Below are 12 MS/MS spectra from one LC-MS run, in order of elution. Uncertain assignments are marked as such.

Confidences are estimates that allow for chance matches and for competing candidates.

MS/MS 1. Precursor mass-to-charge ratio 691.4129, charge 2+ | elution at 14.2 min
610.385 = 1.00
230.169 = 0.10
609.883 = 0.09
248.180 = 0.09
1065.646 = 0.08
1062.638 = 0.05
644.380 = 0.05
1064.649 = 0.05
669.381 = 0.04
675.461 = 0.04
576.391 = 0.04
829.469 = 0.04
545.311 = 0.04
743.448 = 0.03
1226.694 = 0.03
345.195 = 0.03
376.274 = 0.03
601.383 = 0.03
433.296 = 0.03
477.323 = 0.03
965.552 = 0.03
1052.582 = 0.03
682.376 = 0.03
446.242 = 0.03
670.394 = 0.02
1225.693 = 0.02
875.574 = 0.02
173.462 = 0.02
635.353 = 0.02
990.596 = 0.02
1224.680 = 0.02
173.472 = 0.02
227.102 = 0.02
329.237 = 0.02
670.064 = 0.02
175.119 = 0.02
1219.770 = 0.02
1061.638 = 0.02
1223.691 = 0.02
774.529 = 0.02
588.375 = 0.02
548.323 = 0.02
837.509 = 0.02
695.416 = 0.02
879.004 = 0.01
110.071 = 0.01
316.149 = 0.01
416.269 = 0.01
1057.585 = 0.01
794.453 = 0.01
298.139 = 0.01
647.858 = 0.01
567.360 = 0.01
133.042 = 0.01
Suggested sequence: [TMT6plex]-VSPPVQQQLR at M+1
Conf.: 55%
Lower-ranked matches: none of these, probability 45%
Measured neutral mass: 1380.811 Da (M+1 peak)
Fragment ions: 230.169 -> whole tag, 965.552 -> b7, 1052.582 -> y9, 329.237 -> b1, 175.119 -> y1, 837.509 -> b6, 416.269 -> b2

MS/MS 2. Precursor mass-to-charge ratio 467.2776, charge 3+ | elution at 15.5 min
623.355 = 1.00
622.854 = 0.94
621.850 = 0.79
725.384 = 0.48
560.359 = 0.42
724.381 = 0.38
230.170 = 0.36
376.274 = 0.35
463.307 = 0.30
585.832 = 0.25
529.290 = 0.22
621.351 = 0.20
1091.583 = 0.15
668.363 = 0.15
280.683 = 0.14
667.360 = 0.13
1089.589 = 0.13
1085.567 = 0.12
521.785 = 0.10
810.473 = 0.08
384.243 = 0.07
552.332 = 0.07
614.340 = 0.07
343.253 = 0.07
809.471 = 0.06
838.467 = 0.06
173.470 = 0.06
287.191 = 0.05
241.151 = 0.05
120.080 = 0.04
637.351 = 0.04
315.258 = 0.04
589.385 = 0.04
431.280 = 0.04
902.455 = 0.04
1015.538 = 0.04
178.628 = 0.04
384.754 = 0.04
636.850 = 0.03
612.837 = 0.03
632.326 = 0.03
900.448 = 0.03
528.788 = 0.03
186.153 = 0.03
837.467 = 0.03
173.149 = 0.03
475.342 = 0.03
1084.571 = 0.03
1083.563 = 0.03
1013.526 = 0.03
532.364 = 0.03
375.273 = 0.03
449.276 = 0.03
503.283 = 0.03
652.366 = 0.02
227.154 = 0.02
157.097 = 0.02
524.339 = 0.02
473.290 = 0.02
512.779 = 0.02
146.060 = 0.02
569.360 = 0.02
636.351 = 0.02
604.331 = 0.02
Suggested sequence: [TMT6plex]-GPPADGIPSK[TMT6plex] at M+3
Conf.: 90%
Modified residues: a TMT 6/10/11-plex tag on the N-terminus and a TMT 6/10/11-plex tag on K10 | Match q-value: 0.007 | Organism: Chaetomium thermophilum | Measured neutral mass: 1398.811 Da (M+3 peak)
Fragment ions: 725.384 -> b6+i, 560.359 -> y3, 724.381 -> b6, 230.170 -> whole tag, 376.274 -> y1, 463.307 -> y2, 668.363 -> b5+i, 280.683 -> y3^2, 667.360 -> b5, 810.473 -> a7+i, 384.243 -> b2, 552.332 -> b4, 809.471 -> a7, 838.467 -> b7+i, 287.191 -> b1, 837.467 -> b7, 524.339 -> a4

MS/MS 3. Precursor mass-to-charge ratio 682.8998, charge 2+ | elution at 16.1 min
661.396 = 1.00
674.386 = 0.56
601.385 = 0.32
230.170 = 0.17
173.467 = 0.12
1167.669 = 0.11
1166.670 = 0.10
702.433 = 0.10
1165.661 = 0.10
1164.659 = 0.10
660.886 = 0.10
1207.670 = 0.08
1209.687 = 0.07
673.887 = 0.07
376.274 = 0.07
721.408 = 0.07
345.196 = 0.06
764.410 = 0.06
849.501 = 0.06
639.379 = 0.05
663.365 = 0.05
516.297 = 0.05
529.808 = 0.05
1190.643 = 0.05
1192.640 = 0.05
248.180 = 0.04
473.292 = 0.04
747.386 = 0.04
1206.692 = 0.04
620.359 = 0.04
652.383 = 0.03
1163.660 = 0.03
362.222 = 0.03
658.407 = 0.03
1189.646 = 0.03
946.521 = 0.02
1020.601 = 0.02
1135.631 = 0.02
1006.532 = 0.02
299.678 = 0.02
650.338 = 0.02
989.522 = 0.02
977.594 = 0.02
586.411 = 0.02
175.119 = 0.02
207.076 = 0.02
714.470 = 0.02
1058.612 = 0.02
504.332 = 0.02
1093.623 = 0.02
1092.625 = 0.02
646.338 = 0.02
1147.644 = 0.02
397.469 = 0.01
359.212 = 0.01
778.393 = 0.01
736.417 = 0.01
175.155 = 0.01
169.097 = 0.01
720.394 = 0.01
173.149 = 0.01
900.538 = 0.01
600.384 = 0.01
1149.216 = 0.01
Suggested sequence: [TMT6plex]-YAADQPLK[TMT6plex] at M+1
Conf.: 35%
Lower-ranked matches: none of these, probability 65%
Measured neutral mass: 1363.785 Da (M+1 peak)
Fragment ions: 674.386 -> p-NH3^2+i, 230.170 -> whole tag, 673.887 -> p-NH3^2, 376.274 -> y1, 650.338 -> b4, 586.411 -> y3, 714.470 -> y4, 778.393 -> b5, 900.538 -> y6

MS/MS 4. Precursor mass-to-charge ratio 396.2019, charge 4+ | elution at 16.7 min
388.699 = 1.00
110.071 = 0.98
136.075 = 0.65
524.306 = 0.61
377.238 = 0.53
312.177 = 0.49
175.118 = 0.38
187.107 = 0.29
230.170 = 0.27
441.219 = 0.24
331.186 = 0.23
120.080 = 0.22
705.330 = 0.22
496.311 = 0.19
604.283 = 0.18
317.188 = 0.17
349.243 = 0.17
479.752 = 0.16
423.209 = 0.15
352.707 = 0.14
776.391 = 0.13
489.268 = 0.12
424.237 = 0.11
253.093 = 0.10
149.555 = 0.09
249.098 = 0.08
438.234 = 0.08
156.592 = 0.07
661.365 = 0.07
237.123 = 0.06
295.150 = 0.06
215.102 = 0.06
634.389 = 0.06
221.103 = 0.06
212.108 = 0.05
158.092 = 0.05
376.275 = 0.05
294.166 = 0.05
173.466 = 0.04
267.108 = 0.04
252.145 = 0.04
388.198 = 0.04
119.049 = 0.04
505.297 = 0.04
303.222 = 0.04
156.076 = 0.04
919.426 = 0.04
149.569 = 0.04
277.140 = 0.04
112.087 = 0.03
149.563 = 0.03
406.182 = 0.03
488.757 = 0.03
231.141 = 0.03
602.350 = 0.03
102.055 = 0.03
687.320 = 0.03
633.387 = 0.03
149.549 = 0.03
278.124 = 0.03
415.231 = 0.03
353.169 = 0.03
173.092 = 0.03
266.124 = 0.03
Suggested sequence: [TMT6plex]-FFHDVTYEHR at M+2
Conf.: 99%
Modified residues: a TMT 6/10/11-plex tag on the N-terminus | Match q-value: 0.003 | Organism: Chaetomium thermophilum | Measured neutral mass: 1580.778 Da (M+2 peak)
Fragment ions: 388.699 -> b4^2, 110.071 -> immonium H, 136.075 -> immonium Y, 524.306 -> b2, 377.238 -> b1, 312.177 -> y2, 175.118 -> y1, 187.107 -> internal-DV-CO, 230.170 -> whole tag, 441.219 -> y3, 331.186 -> b3^2, 120.080 -> immonium F, 705.330 -> y5, 496.311 -> a2, 604.283 -> y4, 349.243 -> a1, 479.752 -> b6-H2O^2, 423.209 -> y3-H2O, 776.391 -> b4, 253.093 -> internal-HD, 249.098 -> internal-EH-H2O, 438.234 -> b5^2, 156.592 -> y2^2, 661.365 -> b3, 295.150 -> y2-NH3, 215.102 -> internal-DV, 212.108 -> y3-H2O^2, 158.092 -> y1-NH3, 294.166 -> y2-H2O, 267.108 -> internal-EH, 919.426 -> y7, 112.087 -> immonium R-NH3, 488.757 -> b6^2, 102.055 -> immonium E, 687.320 -> y5-H2O, 353.169 -> y5^2

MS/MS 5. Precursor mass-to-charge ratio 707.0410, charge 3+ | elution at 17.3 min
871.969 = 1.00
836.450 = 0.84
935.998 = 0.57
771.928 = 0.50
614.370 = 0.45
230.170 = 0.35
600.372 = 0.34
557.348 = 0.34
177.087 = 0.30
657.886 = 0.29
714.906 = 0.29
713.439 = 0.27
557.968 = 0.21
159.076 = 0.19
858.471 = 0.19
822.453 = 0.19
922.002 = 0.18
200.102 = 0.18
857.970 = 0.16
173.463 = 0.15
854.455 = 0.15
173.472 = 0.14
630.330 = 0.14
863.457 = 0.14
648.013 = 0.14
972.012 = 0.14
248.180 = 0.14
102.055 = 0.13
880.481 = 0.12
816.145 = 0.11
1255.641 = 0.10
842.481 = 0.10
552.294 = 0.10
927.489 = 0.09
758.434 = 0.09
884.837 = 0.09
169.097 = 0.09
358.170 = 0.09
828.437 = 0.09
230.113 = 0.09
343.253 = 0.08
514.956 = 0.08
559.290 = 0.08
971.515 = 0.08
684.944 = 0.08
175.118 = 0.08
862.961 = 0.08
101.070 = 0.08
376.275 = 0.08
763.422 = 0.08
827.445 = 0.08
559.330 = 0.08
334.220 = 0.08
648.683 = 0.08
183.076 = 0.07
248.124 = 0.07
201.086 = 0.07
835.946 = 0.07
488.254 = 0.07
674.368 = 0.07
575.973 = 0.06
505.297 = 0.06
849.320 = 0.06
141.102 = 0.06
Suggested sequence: [TMT6plex]-LVDGVEK[TMT6plex]DNNEAQASA at M+1
Conf.: 99%
Modified residues: a TMT 6/10/11-plex tag on the N-terminus and a TMT 6/10/11-plex tag on K7 | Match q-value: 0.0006 | Organism: Chaetomium thermophilum | Measured neutral mass: 2118.101 Da (M+1 peak)
Fragment ions: 871.969 -> b12^2, 836.450 -> b11^2, 935.998 -> b13^2, 771.928 -> b10^2, 614.370 -> b4, 230.170 -> whole tag, 600.372 -> b7^2, 557.348 -> b3, 177.087 -> y2, 657.886 -> b8^2, 714.906 -> b9^2, 713.439 -> b5, 159.076 -> y2-H2O, 200.102 -> internal-AQ, 863.457 -> b12-NH3^2, 972.012 -> b14^2+i, 102.055 -> immonium E, 842.481 -> b6, 927.489 -> b13-NH3^2, 358.170 -> y4-H2O, 230.113 -> y3-H2O, 343.253 -> b1, 971.515 -> b14^2, 862.961 -> b12-H2O^2, 101.070 -> immonium Q, 763.422 -> b10-NH3^2, 827.445 -> b11-H2O^2, 183.076 -> internal-EA-H2O, 248.124 -> y3, 201.086 -> internal-EA

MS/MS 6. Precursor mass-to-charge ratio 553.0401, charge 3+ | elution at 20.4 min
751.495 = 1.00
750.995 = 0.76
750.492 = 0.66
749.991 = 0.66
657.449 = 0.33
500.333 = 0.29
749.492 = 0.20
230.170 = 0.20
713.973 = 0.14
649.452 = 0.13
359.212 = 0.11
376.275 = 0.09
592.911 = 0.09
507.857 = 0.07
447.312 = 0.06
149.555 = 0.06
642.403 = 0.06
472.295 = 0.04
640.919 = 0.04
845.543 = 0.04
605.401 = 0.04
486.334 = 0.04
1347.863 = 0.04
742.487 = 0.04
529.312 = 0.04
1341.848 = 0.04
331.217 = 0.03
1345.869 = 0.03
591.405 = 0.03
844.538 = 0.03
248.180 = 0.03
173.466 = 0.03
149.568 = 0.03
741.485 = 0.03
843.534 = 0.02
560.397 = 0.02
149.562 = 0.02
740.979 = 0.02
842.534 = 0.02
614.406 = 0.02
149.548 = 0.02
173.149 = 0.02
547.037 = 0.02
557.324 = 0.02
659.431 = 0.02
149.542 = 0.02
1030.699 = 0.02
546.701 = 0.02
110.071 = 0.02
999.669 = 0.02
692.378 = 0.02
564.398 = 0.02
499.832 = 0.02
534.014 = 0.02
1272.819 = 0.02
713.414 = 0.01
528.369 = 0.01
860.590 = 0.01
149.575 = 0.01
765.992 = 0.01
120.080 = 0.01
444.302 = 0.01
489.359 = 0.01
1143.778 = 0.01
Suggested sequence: [TMT6plex]-ELGIK[TMT6plex]PLAK[TMT6plex] at M+1
Conf.: 99%
Modified residues: a TMT 6/10/11-plex tag on the N-terminus, a TMT 6/10/11-plex tag on K5 and a TMT 6/10/11-plex tag on K9 | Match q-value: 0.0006 | Organism: Chaetomium thermophilum | Measured neutral mass: 1656.098 Da (M+1 peak)
Fragment ions: 657.449 -> y4, 500.333 -> b5^2, 230.170 -> whole tag, 649.452 -> y8^2, 359.212 -> b1, 376.275 -> y1, 592.911 -> y7^2, 507.857 -> y5^2, 447.312 -> y2, 642.403 -> b4, 472.295 -> b2, 640.919 -> b8^2, 605.401 -> b7^2, 529.312 -> b3, 331.217 -> a1, 560.397 -> y3, 614.406 -> a4, 547.037 -> p-H2O^3+i, 546.701 -> p-H2O^3, 564.398 -> y6^2, 528.369 -> internal-GIK[TMT6plex], 444.302 -> a2

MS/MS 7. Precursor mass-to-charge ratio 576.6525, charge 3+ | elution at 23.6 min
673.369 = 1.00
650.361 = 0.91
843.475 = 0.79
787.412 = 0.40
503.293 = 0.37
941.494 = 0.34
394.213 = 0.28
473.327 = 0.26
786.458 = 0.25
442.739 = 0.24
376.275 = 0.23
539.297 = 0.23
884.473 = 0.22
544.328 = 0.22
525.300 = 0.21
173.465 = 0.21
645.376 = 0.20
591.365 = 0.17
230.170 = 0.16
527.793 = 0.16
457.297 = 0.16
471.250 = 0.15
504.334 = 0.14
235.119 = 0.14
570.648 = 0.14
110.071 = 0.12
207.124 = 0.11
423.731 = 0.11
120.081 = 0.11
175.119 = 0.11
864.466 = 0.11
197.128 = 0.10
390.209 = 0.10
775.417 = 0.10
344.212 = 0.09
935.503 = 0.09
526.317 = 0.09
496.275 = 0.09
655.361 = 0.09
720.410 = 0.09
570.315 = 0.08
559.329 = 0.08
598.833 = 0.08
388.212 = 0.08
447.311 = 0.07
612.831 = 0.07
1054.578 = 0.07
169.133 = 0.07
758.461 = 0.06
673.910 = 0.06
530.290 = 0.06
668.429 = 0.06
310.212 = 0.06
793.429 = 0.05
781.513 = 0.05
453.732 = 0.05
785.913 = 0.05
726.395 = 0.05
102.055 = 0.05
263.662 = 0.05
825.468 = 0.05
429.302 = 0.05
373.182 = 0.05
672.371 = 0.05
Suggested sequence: [TMT6plex]-NLSELGPHFLNTR at M+1
Conf.: 99%
Modified residues: a TMT 6/10/11-plex tag on the N-terminus | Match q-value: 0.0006 | Organism: Chaetomium thermophilum | Measured neutral mass: 1726.936 Da (M+1 peak)
Fragment ions: 673.369 -> b4, 650.361 -> y5, 843.475 -> b6, 787.412 -> y6, 503.293 -> y4, 941.494 -> y8, 394.213 -> y6^2, 786.458 -> b5, 442.739 -> y7^2, 539.297 -> b8^2, 884.473 -> y7, 544.328 -> b3, 645.376 -> a4, 230.170 -> whole tag, 527.793 -> y9^2, 457.297 -> b2, 471.250 -> y8^2, 235.119 -> internal-PH, 570.648 -> p-NH3^3, 110.071 -> immonium H, 207.124 -> internal-PH-CO, 120.081 -> immonium F, 175.119 -> y1, 390.209 -> y3, 344.212 -> b1, 526.317 -> b3-H2O, 655.361 -> b4-H2O, 570.315 -> p-H2O^3, 612.831 -> b9^2, 1054.578 -> y9, 758.461 -> a5, 530.290 -> b8-H2O^2, 726.395 -> b11^2, 102.055 -> immonium E, 825.468 -> b6-H2O, 429.302 -> a2, 373.182 -> y3-NH3

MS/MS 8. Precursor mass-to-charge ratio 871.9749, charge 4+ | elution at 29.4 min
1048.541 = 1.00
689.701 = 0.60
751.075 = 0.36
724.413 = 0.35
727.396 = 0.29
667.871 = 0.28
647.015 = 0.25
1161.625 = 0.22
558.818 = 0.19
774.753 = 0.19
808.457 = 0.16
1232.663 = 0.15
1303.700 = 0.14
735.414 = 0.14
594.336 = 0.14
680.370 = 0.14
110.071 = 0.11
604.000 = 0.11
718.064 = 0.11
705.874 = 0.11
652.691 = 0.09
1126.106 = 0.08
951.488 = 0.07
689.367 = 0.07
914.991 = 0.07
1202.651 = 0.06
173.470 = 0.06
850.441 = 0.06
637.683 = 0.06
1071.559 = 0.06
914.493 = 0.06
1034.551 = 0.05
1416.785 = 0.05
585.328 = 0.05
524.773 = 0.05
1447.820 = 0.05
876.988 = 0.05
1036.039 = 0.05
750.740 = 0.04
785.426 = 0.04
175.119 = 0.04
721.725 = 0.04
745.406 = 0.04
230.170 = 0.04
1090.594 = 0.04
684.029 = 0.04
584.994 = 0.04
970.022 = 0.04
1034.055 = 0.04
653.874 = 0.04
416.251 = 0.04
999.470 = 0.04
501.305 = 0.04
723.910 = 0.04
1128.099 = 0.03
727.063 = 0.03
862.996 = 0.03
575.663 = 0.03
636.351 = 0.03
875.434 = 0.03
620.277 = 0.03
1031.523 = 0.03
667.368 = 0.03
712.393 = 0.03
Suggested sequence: [TMT6plex]-DK[TMT6plex]EAVDAFLPAHGEQLAAIPTDVNFVTR at M+2
Conf.: 99%
Modified residues: a TMT 6/10/11-plex tag on the N-terminus and a TMT 6/10/11-plex tag on K2 | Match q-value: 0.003 | Organism: Chaetomium thermophilum | Measured neutral mass: 3483.870 Da (M+2 peak)
Fragment ions: 1048.541 -> y9, 689.701 -> b15^3, 751.075 -> b17^3, 724.413 -> b9^2, 727.396 -> b16^3, 667.871 -> b8^2, 647.015 -> b14^3, 1161.625 -> y10, 558.818 -> b6^2, 774.753 -> b18^3, 808.457 -> b11^2, 1232.663 -> y11, 1303.700 -> y12, 735.414 -> y6, 594.336 -> b7^2, 110.071 -> immonium H, 604.000 -> b13^3, 1126.106 -> b17^2, 951.488 -> y8, 850.441 -> y7, 1034.551 -> b15^2+i, 1416.785 -> y13, 585.328 -> b7-H2O^2, 524.773 -> y9^2, 1447.820 -> b9, 876.988 -> b12^2, 785.426 -> y27^4, 175.119 -> y1, 230.170 -> whole tag, 1090.594 -> b16^2, 584.994 -> b12^3, 970.022 -> b14^2, 1034.055 -> b15^2, 416.251 -> b3^2, 501.305 -> b5^2, 636.351 -> y5, 620.277 -> internal-PAHGEQ, 1031.523 -> y9-NH3

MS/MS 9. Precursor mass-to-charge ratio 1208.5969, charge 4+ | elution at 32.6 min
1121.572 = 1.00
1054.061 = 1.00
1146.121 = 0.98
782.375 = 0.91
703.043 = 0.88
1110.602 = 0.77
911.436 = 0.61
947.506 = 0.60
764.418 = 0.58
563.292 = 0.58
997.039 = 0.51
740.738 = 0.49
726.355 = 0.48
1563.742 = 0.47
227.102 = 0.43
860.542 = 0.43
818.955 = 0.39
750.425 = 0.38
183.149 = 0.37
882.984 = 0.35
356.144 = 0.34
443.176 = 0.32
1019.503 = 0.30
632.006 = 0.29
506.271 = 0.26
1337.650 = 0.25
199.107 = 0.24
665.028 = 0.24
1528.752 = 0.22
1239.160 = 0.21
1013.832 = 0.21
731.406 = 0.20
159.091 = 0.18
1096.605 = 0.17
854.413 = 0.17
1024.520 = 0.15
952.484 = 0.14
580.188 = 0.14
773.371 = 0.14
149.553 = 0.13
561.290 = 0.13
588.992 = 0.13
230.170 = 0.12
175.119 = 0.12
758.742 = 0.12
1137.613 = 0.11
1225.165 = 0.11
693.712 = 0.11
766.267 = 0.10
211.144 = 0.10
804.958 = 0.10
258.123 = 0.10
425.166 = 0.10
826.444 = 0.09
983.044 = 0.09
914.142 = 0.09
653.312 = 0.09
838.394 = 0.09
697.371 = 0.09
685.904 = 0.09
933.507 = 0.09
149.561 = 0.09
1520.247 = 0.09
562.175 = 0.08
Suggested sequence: [TMT6plex]-C[Carbamidomethyl]IK[TMT6plex]PGGWLEHQEVNIAWFDDSDPIPEESPLGQYGPSFR at M+2
Conf.: 99%
Modified residues: a TMT 6/10/11-plex tag on the N-terminus, carbamidomethylation on C1 and a TMT 6/10/11-plex tag on K3 | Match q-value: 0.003 | Organism: Chaetomium thermophilum | Measured neutral mass: 4830.358 Da (M+2 peak)
Fragment ions: 1121.572 -> y10, 1054.061 -> b14^2, 1146.121 -> b16^2, 782.375 -> y14^2, 703.043 -> b14^3, 1110.602 -> b15^2, 911.436 -> y8, 947.506 -> b12^2, 764.418 -> b16^3, 563.292 -> y5, 997.039 -> b13^2, 740.738 -> b15^3, 726.355 -> y6, 1563.742 -> y14, 227.102 -> internal-PE, 860.542 -> b3, 818.955 -> b10^2, 750.425 -> b9^2, 183.149 -> internal-PI-CO, 882.984 -> b11^2, 356.144 -> internal-PEE, 443.176 -> internal-PEES, 1019.503 -> b22^3, 632.006 -> b12^3, 506.271 -> y4, 1337.650 -> y12, 199.107 -> internal-PE-CO, 665.028 -> b13^3, 1528.752 -> b22^2, 1239.160 -> b17^2, 159.091 -> immonium W, 854.413 -> y7, 1024.520 -> y9, 773.371 -> y14-H2O^2, 561.290 -> y10^2, 588.992 -> b11^3, 230.170 -> whole tag, 175.119 -> y1, 1137.613 -> b16-NH3^2, 211.144 -> internal-PI, 258.123 -> internal-AW, 826.444 -> b17^3, 653.312 -> internal-PIPEES, 685.904 -> b8^2, 1520.247 -> b22-NH3^2

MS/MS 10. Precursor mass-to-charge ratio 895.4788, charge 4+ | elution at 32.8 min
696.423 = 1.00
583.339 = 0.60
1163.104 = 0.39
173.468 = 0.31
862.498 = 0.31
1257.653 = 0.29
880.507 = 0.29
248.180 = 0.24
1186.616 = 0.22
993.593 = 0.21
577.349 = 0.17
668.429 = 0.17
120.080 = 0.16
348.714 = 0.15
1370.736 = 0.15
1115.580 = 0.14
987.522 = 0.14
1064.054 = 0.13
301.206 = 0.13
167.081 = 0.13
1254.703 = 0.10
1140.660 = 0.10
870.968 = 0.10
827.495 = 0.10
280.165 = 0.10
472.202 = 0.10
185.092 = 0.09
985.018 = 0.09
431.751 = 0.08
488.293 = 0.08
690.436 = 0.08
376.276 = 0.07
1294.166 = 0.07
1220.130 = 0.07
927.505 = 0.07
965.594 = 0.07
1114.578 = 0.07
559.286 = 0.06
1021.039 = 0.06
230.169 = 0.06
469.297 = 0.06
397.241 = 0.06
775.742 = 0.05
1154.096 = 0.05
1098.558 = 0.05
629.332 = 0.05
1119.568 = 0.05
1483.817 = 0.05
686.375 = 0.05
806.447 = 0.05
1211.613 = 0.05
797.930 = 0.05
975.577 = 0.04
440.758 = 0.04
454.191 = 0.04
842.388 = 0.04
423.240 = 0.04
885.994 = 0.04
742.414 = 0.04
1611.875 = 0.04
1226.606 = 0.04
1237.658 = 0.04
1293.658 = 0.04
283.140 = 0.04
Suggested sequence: not identified
Measured neutral mass: 3577.886 Da

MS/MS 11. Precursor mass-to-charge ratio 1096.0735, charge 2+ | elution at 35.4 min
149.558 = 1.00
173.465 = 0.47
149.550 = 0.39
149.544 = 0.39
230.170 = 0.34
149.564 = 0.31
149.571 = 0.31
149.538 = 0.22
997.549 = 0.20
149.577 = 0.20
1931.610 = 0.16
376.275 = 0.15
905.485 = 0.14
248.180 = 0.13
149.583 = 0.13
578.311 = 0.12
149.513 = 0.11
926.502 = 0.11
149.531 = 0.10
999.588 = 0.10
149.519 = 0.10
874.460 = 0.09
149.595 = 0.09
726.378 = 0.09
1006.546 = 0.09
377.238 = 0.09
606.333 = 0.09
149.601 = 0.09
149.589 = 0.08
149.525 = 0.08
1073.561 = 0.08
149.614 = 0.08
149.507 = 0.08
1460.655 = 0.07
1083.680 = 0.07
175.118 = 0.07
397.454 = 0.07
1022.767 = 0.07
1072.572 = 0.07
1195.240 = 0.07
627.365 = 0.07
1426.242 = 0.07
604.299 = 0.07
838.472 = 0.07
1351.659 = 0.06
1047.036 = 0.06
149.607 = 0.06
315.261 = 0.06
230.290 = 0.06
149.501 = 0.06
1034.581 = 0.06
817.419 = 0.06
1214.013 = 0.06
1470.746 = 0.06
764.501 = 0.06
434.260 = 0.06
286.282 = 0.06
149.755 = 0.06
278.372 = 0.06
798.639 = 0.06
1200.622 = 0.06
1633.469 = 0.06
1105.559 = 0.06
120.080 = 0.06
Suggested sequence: [TMT6plex]-FGGSFISFPDAIDVFGQR at M+2
Conf.: 80%
Lower-ranked matches: none of these, probability 20%
Measured neutral mass: 2190.132 Da (M+2 peak)
Fragment ions: 230.170 -> whole tag, 905.485 -> y8, 578.311 -> b4, 377.238 -> b1, 606.333 -> y5, 175.118 -> y1, 1072.572 -> b8, 838.472 -> b6, 1351.659 -> y12, 817.419 -> y7-NH3, 434.260 -> b2, 120.080 -> immonium F

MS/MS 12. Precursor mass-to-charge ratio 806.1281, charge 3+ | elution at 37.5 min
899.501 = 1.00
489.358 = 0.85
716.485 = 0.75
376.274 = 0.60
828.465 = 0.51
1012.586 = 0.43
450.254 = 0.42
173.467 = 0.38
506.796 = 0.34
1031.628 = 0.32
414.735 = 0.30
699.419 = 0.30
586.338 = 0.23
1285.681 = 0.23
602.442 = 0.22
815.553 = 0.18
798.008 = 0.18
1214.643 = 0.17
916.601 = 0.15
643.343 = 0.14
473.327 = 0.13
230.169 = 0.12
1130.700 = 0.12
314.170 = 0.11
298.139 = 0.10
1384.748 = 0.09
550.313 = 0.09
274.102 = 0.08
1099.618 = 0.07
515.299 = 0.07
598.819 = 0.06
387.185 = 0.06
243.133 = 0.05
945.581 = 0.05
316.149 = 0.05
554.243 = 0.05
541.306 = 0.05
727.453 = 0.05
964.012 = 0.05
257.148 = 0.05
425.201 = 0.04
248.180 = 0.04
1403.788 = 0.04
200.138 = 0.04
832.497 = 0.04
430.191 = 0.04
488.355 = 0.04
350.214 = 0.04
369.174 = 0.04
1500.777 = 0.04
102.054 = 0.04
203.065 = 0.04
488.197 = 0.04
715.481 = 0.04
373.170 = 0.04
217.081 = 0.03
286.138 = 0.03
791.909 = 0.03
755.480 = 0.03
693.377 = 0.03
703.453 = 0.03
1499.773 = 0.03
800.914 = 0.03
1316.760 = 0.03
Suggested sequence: [TMT6plex]-DGLALEAISDAVDTVNILK[TMT6plex] at M+1
Conf.: 99%
Modified residues: a TMT 6/10/11-plex tag on the N-terminus and a TMT 6/10/11-plex tag on K19 | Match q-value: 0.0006 | Organism: Chaetomium thermophilum | Measured neutral mass: 2415.362 Da (M+1 peak)
Fragment ions: 899.501 -> b7, 489.358 -> y2, 716.485 -> y4, 376.274 -> y1, 828.465 -> b6, 1012.586 -> b8, 1031.628 -> y7, 699.419 -> b5, 586.338 -> b4, 1285.681 -> b11, 602.442 -> y3, 815.553 -> y5, 1214.643 -> b10, 916.601 -> y6, 230.169 -> whole tag, 1130.700 -> y8, 314.170 -> internal-ALE, 298.139 -> internal-ISD-H2O, 1384.748 -> b12, 274.102 -> internal-SDA, 1099.618 -> b9, 515.299 -> b3, 387.185 -> internal-AISD, 243.133 -> internal-LE, 316.149 -> internal-ISD, 1403.788 -> y11, 430.191 -> internal-DTVN, 1500.777 -> b13+i, 102.054 -> immonium E, 203.065 -> internal-SD, 373.170 -> internal-SDAV, 217.081 -> internal-DT, 286.138 -> internal-DAV, 1499.773 -> b13, 1316.760 -> y10

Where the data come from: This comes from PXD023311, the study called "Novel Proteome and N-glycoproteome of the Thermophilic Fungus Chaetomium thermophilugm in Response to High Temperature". Sampled organism(s): Thermochaetoides thermophila. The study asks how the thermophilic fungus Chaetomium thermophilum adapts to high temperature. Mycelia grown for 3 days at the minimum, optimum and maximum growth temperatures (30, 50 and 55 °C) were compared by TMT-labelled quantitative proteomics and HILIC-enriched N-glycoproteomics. Conditions of this sample: strain: CGMCC 3.17990; material: mycelium; medium: CCM medium; time: 3 days growth; temperature: 30, 50 and 55 °C mixed in one TMT set; fraction: 2. Digest: trypsin. Recorded with HCD fragmentation (instrument: Q Exactive Plus).